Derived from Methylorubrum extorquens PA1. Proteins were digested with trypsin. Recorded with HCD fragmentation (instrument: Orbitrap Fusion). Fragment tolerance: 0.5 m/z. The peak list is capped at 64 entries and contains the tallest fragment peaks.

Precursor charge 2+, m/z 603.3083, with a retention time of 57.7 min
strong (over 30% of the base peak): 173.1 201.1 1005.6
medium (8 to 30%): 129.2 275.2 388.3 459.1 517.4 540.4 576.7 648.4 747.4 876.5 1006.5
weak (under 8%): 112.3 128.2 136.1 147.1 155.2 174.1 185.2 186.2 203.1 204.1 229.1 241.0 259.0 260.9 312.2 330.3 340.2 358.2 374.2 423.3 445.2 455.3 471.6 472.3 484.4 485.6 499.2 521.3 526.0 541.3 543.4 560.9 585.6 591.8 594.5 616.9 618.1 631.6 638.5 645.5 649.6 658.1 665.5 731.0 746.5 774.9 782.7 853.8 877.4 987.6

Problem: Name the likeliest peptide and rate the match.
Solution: {"TVEEVMELAGK": 0.99}

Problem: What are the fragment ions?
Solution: [(129.2, "y1-H2O"), (147.1, "y1"), (173.1, "a2"), (186.2, "y2-H2O"), (201.1, "b2"), (204.1, "y2"), (275.2, "y3"), (312.2, "b3-H2O"), (330.3, "b3"), (374.2, "y7(2+)"), (388.3, "y4"), (459.1, "b4"), (499.2, "y5-H2O"), (517.4, "y5"), (540.4, "b5-H2O"), (541.3, "b5-H2O 13C"), (648.4, "y6"), (747.4, "y7"), (876.5, "y8"), (877.4, "y8 13C"), (1005.6, "y9"), (1006.5, "y9 13C")]